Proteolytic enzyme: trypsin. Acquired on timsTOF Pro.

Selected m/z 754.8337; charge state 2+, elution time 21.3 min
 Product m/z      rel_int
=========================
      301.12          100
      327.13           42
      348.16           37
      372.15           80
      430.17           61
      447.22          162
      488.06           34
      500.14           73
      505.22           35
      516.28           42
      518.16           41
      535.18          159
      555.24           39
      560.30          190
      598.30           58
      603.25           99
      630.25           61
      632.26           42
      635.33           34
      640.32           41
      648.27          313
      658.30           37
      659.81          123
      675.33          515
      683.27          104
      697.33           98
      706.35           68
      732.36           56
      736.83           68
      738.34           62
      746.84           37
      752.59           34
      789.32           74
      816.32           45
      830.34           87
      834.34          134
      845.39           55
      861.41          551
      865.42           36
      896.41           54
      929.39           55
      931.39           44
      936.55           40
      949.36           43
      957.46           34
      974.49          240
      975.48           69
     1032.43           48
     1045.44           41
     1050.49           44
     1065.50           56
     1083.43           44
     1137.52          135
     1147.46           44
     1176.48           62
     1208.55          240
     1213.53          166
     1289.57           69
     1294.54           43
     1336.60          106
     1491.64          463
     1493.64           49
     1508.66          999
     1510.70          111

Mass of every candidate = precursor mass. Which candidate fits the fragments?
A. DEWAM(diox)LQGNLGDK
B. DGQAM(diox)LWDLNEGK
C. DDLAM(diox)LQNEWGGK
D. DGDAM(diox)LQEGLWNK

Candidate B.

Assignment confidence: 0.90
Marked peaks: 301.12 (b3), 372.15 (b4), 447.22 (y4), 518.16 (b5-NH3), 535.18 (b5), 560.30 (y5), 630.25 (b6-H2O), 648.27 (b6), 658.30 (y6-NH3), 659.81 (y11-H2O 2+), 675.33 (y6), 697.33 (y12 2+), 834.34 (b7), 861.41 (y7), 949.36 (b8), 957.46 (y8-NH3), 974.49 (y8), 1045.44 (b9-NH3), 1137.52 (y9), 1176.48 (b10), 1208.55 (y10), 1336.60 (y11), 1508.66 (parent)